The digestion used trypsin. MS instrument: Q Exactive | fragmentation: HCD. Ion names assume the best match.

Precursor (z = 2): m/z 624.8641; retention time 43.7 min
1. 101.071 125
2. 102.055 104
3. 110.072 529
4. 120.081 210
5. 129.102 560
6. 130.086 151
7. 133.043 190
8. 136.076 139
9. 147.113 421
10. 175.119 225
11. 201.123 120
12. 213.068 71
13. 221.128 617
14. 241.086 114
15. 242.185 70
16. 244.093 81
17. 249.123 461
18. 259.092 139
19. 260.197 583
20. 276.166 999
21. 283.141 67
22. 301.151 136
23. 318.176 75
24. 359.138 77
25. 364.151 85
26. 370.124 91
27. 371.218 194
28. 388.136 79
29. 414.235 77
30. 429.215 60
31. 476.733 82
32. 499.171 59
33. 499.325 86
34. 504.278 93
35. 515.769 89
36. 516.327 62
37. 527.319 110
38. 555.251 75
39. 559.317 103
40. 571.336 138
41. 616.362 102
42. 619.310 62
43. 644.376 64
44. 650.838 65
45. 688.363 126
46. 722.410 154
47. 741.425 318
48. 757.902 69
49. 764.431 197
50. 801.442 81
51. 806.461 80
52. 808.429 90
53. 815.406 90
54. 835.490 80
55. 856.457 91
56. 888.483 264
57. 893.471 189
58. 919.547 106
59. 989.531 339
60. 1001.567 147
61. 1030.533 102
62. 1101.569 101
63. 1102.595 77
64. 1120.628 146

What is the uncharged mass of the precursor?
With 1.00728 as the proton mass, (m/z − 1.00728) × 2 = 1247.714 Da.

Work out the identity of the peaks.
F immonium 120.081
y1-H2O 129.102
y1-NH3 130.086
y1 147.113
y2-H2O 242.185
y2 260.197
b3-H2O 283.141
b3 301.151
int. TFD 364.151
b4 414.235
a5 499.325
y4-H2O 504.278
b5 527.319
y6 722.410
y7 835.490
b9 989.531
y10 1120.628

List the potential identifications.
KGDLIVTFDIK
Probability: 0.99
Alternatives: none found
Further peaks fit a co-eluting peptide: C(+57.02)PTSNLVAHEFIIDTR (3+), giving y1 175.119, y2 276.166, b3 359.138, y6 764.431, y7 893.471, y8 1030.533, y9 1101.569